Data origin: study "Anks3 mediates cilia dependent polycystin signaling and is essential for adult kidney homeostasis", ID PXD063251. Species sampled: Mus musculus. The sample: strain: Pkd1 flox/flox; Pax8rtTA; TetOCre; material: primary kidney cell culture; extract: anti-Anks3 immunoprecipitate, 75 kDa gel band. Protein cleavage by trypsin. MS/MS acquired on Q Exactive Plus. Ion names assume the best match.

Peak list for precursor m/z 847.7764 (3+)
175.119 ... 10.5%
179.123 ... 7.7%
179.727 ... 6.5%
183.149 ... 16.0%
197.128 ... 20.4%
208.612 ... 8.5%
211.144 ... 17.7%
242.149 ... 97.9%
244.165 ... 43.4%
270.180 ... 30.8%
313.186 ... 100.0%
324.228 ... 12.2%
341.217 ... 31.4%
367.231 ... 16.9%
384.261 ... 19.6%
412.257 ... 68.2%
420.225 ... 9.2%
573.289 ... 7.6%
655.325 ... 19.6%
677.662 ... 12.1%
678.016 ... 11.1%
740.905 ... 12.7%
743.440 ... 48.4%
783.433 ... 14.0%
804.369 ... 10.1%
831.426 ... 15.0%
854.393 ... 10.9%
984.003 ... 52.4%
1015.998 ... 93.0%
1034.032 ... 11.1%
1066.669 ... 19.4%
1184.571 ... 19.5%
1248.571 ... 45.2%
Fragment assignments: 244.165 = y2, 804.369 = y7, 1248.571 = y11, 854.393 = y15²⁺, 1015.998 = y18²⁺, 242.149 = b3, 313.186 = b4, 412.257 = b5, 1184.571 = y11-CH4SO, 984.003 = y18-CH4SO²⁺, 384.261 = a5, 183.149 = internal PL-CO, 197.128 = internal VP, 211.144 = internal PL, 270.180 = internal VAV, 324.228 = internal PLL, 341.217 = internal AVAV, 367.231 = internal AVVP, 655.325 = internal PLLSED
Best hit: AAVAVVPLLSEDKPVTM(ox)SETENPK
Reliability: good, 90%
Modified residues: oxidation on M17
Elemental formula: C110H185N27O39S
Precursor mass error: +1.2 ppm
Cleavages seen: 8 of 23
Protein: Zinc finger CCCH domain-containing protein 11A (Zc3h11a, Q6NZF1)
Taxon: Mus musculus
Neutral mass: 2540.307 Da
Stretches of unproven order: A1-V3, P7-L9, S10-K13, P14-M17, S18-N22, P23-K24